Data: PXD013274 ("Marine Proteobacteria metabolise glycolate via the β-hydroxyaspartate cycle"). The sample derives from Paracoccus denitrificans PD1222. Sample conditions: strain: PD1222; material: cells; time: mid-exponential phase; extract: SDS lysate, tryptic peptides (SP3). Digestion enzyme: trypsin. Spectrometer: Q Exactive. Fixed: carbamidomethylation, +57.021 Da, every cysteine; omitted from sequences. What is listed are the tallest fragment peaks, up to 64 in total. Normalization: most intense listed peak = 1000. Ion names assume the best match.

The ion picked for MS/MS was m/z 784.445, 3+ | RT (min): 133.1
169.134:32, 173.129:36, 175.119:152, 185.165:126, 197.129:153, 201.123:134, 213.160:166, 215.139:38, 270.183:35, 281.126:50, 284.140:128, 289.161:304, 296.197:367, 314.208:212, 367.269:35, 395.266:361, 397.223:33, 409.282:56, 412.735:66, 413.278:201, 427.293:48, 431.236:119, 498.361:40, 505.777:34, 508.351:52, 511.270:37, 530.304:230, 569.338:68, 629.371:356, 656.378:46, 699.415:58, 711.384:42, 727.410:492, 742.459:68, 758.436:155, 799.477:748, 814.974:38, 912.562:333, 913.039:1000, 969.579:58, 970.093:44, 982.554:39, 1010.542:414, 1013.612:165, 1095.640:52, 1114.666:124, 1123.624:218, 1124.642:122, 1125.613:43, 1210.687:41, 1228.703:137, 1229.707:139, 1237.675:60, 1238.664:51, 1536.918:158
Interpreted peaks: 175.119 -> y1 +R, 431.236 -> y4 +NAA, 530.304 -> y5 +V, 629.371 -> y6 +V, 742.459 -> y7 +L, 799.477 -> y8 +G, 912.562 -> y9 +L, 1013.612 -> y10 +T, 1114.666 -> y11 +T, 1228.703 -> y12 +N, 569.338 -> b5, 656.378 -> b6 +S, 727.410 -> b7 +A, 412.735 -> b8++ +P, 1010.542 -> b9 +W, 505.777 -> b9++, 1123.624 -> b10 +L, 1237.675 -> b11 +N, 1210.687 -> y12-H2O, 711.384 -> b13-H2O++, 699.415 -> a7, 982.554 -> a9, 173.129 -> int(LS-CO), 185.165 -> int(LV-CO), 197.129 -> int(TL-H2O), 201.123 -> int(LS), 213.160 -> int(LV), 215.139 -> int(TL), 270.183 -> int(GLV), 284.140 -> int(PW), 296.197 -> int(LLS-H2O), 314.208 -> int(LLS), 397.223 -> int(PWL), 511.270 -> int(PWLN), 1229.707 -> y12 M+1
Leading candidate: RGELLSAPWLNTTLGLVVNAAR
Confidence: secure
Explained intensity: 66% | Backbone bonds with an ion: 15 of 21 | Protein match: Binding-protein-dependent transport systems inner membrane component (Pden_4307, A1BA27) | Residues: 43-64 | Measured neutral mass: 2350.313 Da | Order taken from the database: R1-L5, N19-A21